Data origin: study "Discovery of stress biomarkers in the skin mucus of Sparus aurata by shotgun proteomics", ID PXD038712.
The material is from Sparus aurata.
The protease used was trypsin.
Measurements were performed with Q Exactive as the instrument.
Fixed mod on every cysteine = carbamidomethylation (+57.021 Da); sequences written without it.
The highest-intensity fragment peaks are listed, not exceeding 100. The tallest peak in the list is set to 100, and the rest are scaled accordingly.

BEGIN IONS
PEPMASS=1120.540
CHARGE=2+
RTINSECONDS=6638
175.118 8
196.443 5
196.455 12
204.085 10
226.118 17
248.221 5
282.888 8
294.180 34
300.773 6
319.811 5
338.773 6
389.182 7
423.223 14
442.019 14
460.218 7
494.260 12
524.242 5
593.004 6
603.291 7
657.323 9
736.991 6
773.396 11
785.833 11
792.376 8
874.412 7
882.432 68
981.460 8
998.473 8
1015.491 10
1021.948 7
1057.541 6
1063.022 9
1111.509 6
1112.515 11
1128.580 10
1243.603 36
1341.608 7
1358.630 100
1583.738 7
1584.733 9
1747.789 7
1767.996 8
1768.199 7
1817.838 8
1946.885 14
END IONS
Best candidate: DMSLRAVNQLDDPQYAEFK - very high, 99%
Mods: none
Molecular formula: C97H150N26O33S
Intensity explained: 70%
Bond coverage: 11 of 18
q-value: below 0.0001
Order not fixed by the main ion series: M2-R5, A6-V7, N8-Q9, P13-Q14, F18-K19
Peak assignments: 226.118: PQ internal, 294.180: y(2), 389.182: PQY internal, 423.223: y(3), 460.218: PQYA internal, 494.260: y(4), 603.291: b(5), 657.323: y(5), 773.396: b(7), 792.376: b(14)++, 882.432: y(7), 998.473: b(9)-NH3, 1015.491: b(9), 1063.022: y(18)++, 1128.580: b(10), 1243.603: b(11), 1341.608: b(12)-NH3, 1358.630: b(12), 1583.738: b(14), 1584.733: b(14) isotope, 1817.838: b(16), 1946.885: b(17)